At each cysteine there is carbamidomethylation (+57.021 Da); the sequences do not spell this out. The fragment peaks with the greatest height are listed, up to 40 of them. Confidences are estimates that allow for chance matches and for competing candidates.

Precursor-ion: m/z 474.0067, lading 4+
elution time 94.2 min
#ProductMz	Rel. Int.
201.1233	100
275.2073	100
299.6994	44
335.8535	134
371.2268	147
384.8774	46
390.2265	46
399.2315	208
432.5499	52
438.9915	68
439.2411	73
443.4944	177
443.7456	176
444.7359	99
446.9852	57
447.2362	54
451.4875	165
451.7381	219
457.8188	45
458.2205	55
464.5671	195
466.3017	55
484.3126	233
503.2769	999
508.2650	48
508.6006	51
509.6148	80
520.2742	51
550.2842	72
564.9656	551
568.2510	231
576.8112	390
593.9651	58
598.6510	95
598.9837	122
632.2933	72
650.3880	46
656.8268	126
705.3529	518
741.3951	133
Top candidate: VTAVIPCFPYARQDKK
Match confidence: 0.99
Calculated monoisotopic mass: 1891.9978 Da; Intensity explained: 62%; Precursor neutral mass: 1891.998 Da; Order taken from the database: A3-V4, P9-D14
Fragment annotation: 275.21 -> y(2)+; 503.28 -> y(8)++; 335.85 -> y(8)+++; 576.81 -> y(9)++; 384.88 -> y(9)+++; 656.83 -> y(10)++; 705.35 -> y(11)++; 508.27 -> y(12)+++; 564.97 -> y(14)+++; 598.65 -> y(15)+++; 201.12 -> b(2)+; 371.23 -> b(4)+; 484.31 -> b(5)+; 741.40 -> b(7)+; 466.30 -> b(5)-H2O+; 508.60 -> y(12)+++ 13C; 598.98 -> y(15)+++ 13C

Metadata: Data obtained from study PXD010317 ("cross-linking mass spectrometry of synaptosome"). The sample was taken from Mus musculus. Conditions of this sample: run type: fraction series; strain: C57BL/6; material: hippocampus; extract: synaptosome fraction; treatment: DSSO cross-linking; fraction: SCX fraction 18. The peptides result from digestion with trypsin. Recorded with CID fragmentation (instrument: LTQ Orbitrap Elite).